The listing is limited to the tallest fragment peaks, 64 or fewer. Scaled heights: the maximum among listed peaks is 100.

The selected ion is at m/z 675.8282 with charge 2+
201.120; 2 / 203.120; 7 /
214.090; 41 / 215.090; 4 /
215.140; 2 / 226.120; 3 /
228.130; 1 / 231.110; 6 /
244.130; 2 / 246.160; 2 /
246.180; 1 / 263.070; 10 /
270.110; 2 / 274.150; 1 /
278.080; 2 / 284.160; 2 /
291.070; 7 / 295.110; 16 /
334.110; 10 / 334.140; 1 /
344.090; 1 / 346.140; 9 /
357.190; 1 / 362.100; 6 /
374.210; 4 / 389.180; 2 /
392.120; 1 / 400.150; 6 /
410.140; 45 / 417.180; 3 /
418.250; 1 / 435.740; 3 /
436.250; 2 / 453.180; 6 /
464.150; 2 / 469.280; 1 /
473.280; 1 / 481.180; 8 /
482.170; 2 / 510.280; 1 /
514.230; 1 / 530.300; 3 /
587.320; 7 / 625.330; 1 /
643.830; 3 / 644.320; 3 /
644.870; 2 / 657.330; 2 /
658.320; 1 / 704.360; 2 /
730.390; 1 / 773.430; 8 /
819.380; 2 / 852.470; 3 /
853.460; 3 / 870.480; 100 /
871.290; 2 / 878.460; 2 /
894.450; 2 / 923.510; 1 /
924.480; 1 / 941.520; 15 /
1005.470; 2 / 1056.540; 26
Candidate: FM[Oxidation]DAPVSGGVGAAR (99%)
Mods: oxidation on M2; Elemental formula: C57H91N17O19S; Precursor mass error: +1.5 ppm; Share of listed intensity explained: 69%; Cleavages seen: 9 of 13; Protein's organism: Rattus norvegicus; Neutral mass: 1349.642 Da; Termini: one end was not made by the enzyme
Matched peaks:
226.120 → internal VSG-H2O
231.110 → b2-CH4SO
244.130 → internal VSG
246.160 → y2
263.070 → internal M[Oxidation]D
284.160 → internal PVS
295.110 → b2
346.140 → b3-CH4SO
357.190 → y4-NH3
374.210 → y4
392.120 → b3-H2O
410.140 → b3
435.740 → y10 2+
453.180 → a4
473.280 → y5
481.180 → b4
514.230 → b5-CH4SO
530.300 → y6
587.320 → y7
643.830 → parent-CH4SO 2+
657.330 → y8-NH3
773.430 → y9
852.470 → y10-H2O
853.460 → y10-NH3
870.480 → y10
923.510 → y11-H2O
924.480 → y11-NH3
941.520 → y11
1056.540 → y12

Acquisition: Sample source (organism): Rattus norvegicus. The proteins were cleaved with trypsin. The instrument was Q Exactive HF-X.